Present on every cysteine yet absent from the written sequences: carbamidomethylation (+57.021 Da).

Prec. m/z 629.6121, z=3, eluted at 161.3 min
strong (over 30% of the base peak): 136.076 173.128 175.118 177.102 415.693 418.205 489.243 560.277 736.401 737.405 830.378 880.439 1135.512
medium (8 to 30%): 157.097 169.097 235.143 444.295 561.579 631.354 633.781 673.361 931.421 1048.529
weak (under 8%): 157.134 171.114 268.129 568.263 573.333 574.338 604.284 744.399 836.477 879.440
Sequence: GFPSTMMGFTPEHYER
Posterior probability: 0.90
Modifications: none
Mass error: +0.9 ppm
Explained intensity: 44%
Cleavages seen: 7 of 15
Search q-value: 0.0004
Protein: MAE-28990/MAE-18760-like HEPN domain-containing protein (PP_5620, A0A140FWH2)
Protein's organism: Pseudomonas putida
Residues the ladder does not order: G1-F2, P3-M6, G8-F9, P11-E12, H13-E15
Explained peaks: 136.08: imm(Y); 175.12: y1; 177.10: a2; 415.69: y6^2; 561.58: y14^3; 568.26: y9^2; 604.28: y4; 633.78: y10^2; 830.38: y6; 931.42: y7; 1135.51: y9

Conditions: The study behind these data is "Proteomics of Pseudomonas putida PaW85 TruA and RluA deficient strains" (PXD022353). Organism(s): Pseudomonas putida KT2440. Experimental condition: strain: PaW85 (KT2440 isogenic); material: whole cells; genotype: truA deletion; medium: M9 glucose + casamino acids; time: mid-log phase. The digestion used trypsin. Which instrument? LTQ Orbitrap XL.